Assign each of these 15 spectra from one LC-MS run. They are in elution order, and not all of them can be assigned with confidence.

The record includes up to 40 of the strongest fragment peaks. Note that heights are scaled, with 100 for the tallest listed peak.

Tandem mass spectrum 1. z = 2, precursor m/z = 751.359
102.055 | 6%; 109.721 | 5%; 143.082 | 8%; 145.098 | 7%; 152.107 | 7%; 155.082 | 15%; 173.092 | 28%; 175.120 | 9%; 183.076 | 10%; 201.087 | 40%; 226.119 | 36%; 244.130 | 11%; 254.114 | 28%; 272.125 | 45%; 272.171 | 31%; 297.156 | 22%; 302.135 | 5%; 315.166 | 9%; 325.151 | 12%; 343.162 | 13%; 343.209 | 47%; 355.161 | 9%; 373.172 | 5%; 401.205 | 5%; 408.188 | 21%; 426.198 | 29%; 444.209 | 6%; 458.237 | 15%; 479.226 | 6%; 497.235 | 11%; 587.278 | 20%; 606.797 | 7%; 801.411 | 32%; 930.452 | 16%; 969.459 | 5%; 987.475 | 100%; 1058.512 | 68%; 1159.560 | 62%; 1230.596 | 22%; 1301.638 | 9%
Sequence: none found

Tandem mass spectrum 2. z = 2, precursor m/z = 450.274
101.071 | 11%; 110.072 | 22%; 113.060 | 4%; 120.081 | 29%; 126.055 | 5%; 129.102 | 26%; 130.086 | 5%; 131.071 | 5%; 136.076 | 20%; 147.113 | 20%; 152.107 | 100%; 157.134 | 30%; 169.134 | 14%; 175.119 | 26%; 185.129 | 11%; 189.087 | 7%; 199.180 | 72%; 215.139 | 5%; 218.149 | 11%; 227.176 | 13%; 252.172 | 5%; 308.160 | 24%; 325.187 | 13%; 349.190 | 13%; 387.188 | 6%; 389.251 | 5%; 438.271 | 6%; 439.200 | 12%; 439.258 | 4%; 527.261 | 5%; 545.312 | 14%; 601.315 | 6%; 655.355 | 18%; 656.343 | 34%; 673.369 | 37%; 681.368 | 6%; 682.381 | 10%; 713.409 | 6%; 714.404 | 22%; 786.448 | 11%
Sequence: LIQK(cr)MAK
Chance of being right: 0.99
Other contenders: n/a
Intensity explained: 40%
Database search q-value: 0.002
Residues whose order the peaks leave open: none
Interpreted peaks: 101.071 -> imm. Q, 129.102 -> y1-H2O, 130.086 -> y1-NH3, 147.113 -> y1, 199.180 -> a2, 218.149 -> y2, 227.176 -> b2, 349.190 -> y3, 438.271 -> IQK(cr) internal, 527.261 -> QK(cr)MA internal, 545.312 -> y4, 656.343 -> y5-NH3, 673.369 -> y5, 786.448 -> y6

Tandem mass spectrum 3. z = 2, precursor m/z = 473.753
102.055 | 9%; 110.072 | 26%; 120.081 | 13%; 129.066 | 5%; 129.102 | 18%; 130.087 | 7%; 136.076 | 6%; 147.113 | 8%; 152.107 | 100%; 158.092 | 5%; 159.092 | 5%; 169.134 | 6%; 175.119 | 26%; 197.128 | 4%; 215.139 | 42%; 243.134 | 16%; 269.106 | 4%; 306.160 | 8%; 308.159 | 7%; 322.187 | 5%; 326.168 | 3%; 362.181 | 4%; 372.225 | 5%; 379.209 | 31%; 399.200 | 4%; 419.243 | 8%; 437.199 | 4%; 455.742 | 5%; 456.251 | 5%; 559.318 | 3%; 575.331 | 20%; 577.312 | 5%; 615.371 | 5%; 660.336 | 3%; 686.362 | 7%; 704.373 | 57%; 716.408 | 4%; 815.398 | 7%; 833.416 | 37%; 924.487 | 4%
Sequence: LEEK(cr)GFR
Chance of being right: 0.99
Other contenders: n/a
Intensity explained: 51%
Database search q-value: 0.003
Residues whose order the peaks leave open: none
Interpreted peaks: 102.055 -> imm. E, 120.081 -> imm. F, 158.092 -> y1-NH3, 175.119 -> y1, 215.139 -> a2, 243.134 -> b2, 322.187 -> y2, 362.181 -> y3-NH3, 379.209 -> y3, 575.331 -> y4, 686.362 -> y5-H2O, 704.373 -> y5, 815.398 -> y6-H2O, 833.416 -> y6

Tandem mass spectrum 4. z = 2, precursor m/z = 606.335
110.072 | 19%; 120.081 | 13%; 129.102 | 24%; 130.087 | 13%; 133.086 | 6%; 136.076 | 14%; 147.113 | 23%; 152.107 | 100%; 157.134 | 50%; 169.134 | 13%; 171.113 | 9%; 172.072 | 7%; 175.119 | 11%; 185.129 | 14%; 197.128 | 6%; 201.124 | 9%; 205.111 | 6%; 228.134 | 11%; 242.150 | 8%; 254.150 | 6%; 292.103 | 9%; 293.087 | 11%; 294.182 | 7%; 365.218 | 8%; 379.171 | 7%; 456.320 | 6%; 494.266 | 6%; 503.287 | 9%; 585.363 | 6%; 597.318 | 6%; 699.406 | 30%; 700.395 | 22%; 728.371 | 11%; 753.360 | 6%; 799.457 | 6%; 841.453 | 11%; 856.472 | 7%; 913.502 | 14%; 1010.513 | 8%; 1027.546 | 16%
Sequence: unassigned

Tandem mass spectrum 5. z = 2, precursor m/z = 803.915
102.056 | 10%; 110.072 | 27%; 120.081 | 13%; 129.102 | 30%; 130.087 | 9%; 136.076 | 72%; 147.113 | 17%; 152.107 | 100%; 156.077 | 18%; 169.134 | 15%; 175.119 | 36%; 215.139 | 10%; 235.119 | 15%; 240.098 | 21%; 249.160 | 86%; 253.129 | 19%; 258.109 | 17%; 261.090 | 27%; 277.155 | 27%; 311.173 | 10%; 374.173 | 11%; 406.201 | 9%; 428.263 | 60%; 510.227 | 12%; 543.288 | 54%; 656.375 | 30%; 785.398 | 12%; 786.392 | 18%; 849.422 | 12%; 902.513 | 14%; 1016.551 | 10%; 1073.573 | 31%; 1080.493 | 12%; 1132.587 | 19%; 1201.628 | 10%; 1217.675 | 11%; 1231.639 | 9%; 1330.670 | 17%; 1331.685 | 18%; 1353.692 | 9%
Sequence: AGM(ox)NPVDYTVK(cr)SLK
Chance of being right: 0.30
Other contenders: n/a
Interpreted peaks: 129.102 -> y1-H2O, 130.087 -> y1-NH3, 136.076 -> imm. Y, 147.113 -> y1, 1217.675 -> y10

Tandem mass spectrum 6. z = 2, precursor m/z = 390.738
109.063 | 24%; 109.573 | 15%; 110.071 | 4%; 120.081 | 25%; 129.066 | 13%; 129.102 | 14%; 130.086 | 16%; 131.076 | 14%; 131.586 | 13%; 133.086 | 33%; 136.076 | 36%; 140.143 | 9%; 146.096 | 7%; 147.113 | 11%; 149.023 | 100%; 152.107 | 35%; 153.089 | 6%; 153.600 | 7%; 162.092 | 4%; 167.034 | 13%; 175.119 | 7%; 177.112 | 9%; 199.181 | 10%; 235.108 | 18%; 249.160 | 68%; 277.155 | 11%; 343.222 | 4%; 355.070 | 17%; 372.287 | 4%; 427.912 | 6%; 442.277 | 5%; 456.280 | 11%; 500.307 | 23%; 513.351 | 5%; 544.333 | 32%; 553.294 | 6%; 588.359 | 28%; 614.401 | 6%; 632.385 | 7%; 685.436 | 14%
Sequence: unknown

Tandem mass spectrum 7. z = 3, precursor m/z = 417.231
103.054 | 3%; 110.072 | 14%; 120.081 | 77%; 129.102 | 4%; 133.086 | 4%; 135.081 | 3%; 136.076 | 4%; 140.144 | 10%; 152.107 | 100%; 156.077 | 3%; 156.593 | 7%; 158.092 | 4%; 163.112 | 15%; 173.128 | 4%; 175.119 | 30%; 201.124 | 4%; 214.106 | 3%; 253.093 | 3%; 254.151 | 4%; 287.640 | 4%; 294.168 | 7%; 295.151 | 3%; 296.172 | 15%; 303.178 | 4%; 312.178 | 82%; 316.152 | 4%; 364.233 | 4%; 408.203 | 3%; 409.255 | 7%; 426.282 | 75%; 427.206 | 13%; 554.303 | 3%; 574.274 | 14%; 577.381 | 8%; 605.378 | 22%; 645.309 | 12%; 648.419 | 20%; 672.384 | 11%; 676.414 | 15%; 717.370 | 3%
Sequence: not identified

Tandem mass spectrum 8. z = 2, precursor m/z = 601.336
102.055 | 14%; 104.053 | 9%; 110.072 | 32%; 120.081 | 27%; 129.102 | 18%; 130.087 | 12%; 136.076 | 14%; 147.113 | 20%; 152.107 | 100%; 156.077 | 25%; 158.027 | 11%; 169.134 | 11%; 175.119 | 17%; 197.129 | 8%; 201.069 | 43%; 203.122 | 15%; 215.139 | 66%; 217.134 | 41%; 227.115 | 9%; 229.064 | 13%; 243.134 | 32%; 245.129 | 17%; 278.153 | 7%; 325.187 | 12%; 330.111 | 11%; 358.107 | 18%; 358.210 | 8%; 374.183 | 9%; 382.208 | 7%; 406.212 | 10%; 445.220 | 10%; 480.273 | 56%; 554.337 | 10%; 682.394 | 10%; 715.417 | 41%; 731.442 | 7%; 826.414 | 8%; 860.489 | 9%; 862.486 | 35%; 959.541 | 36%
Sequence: LEPFLK(cr)QMK
Chance of being right: 0.95
Other contenders: n/a
Intensity explained: 56%
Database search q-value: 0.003
Residues whose order the peaks leave open: L1-E2, L5-K6
Interpreted peaks: 102.055 -> imm. E, 104.053 -> imm. M, 120.081 -> imm. F, 129.102 -> y1-H2O, 130.087 -> y1-NH3, 147.113 -> y1, 215.139 -> a2, 217.134 -> PF-CO internal, 243.134 -> b2, 245.129 -> PF internal, 278.153 -> y2, 325.187 -> K(cr)Q internal, 358.210 -> y5(2+), 406.212 -> y3, 480.273 -> y7(2+), 554.337 -> PFLK(cr) internal, 682.394 -> PFLK(cr)Q internal, 715.417 -> y5, 862.486 -> y6, 959.541 -> y7

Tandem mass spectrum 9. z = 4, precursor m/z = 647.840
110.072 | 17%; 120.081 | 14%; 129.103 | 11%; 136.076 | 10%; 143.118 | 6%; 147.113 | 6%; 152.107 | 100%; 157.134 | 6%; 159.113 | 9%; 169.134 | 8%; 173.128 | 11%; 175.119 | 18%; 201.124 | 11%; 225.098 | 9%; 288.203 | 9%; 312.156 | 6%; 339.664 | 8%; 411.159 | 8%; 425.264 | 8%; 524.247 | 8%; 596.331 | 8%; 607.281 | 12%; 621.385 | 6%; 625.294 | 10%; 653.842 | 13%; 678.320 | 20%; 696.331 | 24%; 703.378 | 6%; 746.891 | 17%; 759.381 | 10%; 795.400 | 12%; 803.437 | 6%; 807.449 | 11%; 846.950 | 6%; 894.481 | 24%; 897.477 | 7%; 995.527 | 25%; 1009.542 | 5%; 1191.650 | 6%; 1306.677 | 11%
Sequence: unknown

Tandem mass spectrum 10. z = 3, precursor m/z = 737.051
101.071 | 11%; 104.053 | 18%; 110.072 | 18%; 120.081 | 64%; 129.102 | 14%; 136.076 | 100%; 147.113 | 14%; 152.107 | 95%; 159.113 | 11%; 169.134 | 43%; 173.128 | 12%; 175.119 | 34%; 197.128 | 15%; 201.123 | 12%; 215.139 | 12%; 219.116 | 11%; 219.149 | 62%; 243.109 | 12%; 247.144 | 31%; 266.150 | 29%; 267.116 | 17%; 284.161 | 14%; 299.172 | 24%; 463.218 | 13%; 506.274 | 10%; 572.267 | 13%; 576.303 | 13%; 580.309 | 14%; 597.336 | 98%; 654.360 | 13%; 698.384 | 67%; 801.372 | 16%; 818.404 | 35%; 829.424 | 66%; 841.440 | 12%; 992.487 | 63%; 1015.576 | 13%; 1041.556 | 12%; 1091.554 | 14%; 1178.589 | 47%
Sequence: unidentified

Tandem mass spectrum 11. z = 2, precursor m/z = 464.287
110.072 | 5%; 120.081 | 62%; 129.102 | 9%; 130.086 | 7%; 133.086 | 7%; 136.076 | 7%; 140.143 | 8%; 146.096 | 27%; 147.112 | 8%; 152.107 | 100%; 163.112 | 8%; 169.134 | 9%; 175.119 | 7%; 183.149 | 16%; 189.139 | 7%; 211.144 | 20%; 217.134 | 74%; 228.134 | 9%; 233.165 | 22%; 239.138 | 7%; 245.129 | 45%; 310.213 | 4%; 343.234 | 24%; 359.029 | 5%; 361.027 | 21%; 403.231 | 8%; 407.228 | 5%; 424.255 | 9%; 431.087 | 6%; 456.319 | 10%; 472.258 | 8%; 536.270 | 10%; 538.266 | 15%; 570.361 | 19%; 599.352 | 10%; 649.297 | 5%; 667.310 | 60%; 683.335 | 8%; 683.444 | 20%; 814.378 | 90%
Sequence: KM(ox)PVIK(cr)K
Chance of being right: 0.25
Other contenders: n/a
Interpreted peaks: 129.102 -> y1-H2O, 130.086 -> y1-NH3, 147.112 -> y1, 343.234 -> y2, 456.319 -> y3, 472.258 -> b4

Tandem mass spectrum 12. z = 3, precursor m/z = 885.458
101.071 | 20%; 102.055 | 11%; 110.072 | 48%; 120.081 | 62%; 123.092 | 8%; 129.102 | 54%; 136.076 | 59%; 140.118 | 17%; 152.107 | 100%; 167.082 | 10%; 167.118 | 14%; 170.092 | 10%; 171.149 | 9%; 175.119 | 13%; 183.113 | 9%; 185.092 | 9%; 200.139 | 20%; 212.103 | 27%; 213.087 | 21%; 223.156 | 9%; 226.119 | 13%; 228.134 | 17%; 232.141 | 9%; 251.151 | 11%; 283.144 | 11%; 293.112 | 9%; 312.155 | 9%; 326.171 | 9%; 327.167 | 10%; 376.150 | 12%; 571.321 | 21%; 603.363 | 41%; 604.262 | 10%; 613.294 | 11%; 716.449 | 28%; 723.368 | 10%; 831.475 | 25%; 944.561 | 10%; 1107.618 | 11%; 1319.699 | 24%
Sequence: VVNDNAPQTAK(cr)EPDYLDIPAFLR
Chance of being right: 0.90
Other contenders: n/a
Intensity explained: 45%
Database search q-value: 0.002
Residues whose order the peaks leave open: V1-A6, P7-E12, P13-D14, P19-L22
Interpreted peaks: 101.071 -> imm. Q, 102.055 -> imm. E, 120.081 -> imm. F, 136.076 -> imm. Y, 171.149 -> a2, 175.119 -> y1, 326.171 -> DIP internal, 327.167 -> PQT internal, 376.150 -> PDY internal, 603.363 -> y5, 604.262 -> PDYLD internal, 613.294 -> b6, 716.449 -> y6, 723.368 -> PQTAK(cr)E internal, 831.475 -> y7, 944.561 -> y8, 1107.618 -> y9, 1319.699 -> y11

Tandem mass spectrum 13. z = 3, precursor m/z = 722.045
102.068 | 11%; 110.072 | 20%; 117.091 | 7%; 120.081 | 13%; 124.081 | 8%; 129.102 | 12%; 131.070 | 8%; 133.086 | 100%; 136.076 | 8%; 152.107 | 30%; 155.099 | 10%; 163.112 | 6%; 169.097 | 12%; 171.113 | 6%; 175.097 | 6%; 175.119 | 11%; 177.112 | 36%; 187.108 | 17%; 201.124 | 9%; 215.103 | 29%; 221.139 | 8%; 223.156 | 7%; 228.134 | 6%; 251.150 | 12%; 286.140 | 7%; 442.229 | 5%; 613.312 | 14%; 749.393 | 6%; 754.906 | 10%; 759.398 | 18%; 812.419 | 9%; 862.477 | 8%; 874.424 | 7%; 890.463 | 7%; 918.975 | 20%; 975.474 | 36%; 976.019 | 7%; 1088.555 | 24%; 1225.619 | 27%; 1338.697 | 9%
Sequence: no confident match

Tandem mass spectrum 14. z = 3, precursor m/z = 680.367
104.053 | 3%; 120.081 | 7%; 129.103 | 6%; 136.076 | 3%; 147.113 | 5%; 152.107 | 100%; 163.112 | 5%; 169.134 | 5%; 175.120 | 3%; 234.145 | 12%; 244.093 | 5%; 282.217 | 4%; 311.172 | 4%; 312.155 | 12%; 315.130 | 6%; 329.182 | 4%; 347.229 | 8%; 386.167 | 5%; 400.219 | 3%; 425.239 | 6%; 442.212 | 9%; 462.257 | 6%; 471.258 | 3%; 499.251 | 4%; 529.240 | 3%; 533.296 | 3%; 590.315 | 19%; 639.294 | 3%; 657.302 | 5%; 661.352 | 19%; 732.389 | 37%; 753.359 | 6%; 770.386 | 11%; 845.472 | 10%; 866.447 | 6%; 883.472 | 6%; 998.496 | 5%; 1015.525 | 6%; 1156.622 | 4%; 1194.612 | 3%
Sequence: no confident match

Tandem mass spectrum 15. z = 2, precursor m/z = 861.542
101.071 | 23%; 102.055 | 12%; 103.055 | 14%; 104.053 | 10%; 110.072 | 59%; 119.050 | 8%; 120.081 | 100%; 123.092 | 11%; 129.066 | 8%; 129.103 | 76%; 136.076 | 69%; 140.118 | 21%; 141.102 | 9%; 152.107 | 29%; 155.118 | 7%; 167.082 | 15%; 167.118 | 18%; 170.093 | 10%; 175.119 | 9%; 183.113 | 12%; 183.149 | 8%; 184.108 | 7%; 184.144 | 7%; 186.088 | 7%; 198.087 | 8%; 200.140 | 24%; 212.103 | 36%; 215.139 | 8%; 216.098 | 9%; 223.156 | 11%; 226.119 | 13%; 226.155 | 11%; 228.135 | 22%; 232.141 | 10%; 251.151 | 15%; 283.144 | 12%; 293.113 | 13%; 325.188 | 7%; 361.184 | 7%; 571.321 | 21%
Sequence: unassigned

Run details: The sample was taken from Escherichia coli. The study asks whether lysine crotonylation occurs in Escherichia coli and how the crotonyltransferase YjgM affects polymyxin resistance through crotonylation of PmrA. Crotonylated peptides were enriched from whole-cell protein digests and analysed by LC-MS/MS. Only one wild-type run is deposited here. Recorded for this sample: material: whole-cell protein; genotype: wild type; extract: crotonyl-lysine peptide enrichment. For digestion, trypsin was used. Spectra from Q Exactive, fragmentation method HCD.